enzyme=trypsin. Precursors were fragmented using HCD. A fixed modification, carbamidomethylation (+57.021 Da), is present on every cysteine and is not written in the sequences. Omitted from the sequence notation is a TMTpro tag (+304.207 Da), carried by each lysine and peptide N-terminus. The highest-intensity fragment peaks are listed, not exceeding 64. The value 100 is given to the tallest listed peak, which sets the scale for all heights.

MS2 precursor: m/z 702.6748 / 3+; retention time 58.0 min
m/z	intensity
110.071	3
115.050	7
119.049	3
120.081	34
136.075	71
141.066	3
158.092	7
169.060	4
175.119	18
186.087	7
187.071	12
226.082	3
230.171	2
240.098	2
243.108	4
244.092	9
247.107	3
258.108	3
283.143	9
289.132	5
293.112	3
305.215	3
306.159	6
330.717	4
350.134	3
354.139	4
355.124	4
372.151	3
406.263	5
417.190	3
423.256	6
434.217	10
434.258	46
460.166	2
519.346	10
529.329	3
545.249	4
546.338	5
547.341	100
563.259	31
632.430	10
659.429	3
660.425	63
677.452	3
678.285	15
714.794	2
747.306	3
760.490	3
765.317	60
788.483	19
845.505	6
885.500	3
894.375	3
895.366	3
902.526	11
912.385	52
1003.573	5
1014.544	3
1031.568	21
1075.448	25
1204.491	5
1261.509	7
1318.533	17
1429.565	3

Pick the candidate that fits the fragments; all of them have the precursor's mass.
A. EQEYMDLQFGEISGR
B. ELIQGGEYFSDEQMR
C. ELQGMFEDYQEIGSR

Final answer: B, ELIQGGEYFSDEQMR.

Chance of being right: 0.99
Annotation:
ion	m/z
y_1	175.12
y_2	306.16
y_3	434.22
y_4	563.26
y_5	678.29
y_6	765.32
y_7	912.39
y_8	1075.45
y_9	1204.49
y_10	1261.51
y_11	1318.53
b_1	434.26
b_2	547.34
b_3	660.43
b_4	788.48
b_5	845.51
b_6	902.53
b_7	1031.57
y_1-NH3	158.09
y_2-NH3	289.13
y_3-NH3	417.19
y_4-H2O	545.25
y_6-H2O	747.31
y_7-H2O	894.38
y_7-NH3	895.37
y_12-NH3	1429.57
y_12-H2O++	714.79
b_2-H2O	529.33
b_6-NH3	885.50
b_7-NH3	1014.54
a_1	406.26
a_2	519.35
a_3	632.43
a_4	760.49
a_7	1003.57
internal-GG	115.05
internal-GE-H2O	169.06
internal-QG	186.09
internal-GE	187.07
internal-GGE-H2O	226.08
internal-EQ-H2O	240.10
internal-QGG	243.11
internal-GGE	244.09
internal-EQ	258.11
internal-EY	293.11
internal-GEY	350.13
internal-QGGE	372.15
internal-SDEQ	460.17
Imm-F	120.08
Imm-Y	136.08
intact tag	305.22